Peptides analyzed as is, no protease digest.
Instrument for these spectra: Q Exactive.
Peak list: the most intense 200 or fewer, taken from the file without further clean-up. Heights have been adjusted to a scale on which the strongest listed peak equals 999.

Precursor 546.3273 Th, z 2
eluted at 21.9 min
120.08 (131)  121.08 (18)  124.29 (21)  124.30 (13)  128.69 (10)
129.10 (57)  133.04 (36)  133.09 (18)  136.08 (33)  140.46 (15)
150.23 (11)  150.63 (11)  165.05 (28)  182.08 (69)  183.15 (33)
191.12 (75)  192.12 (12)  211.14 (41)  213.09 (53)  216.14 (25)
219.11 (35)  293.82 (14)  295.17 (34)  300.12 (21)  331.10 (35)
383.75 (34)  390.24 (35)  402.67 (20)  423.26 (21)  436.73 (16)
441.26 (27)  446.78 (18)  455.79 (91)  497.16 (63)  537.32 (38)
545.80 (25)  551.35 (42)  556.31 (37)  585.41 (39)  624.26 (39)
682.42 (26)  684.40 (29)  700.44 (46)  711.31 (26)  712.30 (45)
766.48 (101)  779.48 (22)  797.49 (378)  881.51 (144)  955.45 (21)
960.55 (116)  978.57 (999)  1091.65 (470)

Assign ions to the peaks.
y1 +Y: 182.08
y2 +I: 295.17
y3 +K: 423.26
y4 +K: 551.35
y6 +SK: 766.48
y6(2+): 383.75
y7 +D: 881.51
y7(2+): 441.26
y8 +P: 978.57
b2 +LP: 211.14
b7: 797.49
b8(2+) +I: 455.79
y8-H2O: 960.55
b7-H2O: 779.48
b7-H2O(2+): 390.24
b8-H2O(2+): 446.78
a2: 183.15
prec-H2O(2+): 537.32
prec: 1091.65
PD internal: 213.09
SK internal: 216.14
PDS internal: 300.12
PDSKK internal: 556.31
PDSKKK internal: 684.40
Imm-Y: 136.08

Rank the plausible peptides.
LPDSKKKIY
Probability: 99%

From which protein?
Transcription factor A, mitochondrial (TFAM, Q00059), residues 91 to 99.

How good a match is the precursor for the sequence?
The error is +1.3 ppm relative to the theoretical m/z of 546.3266.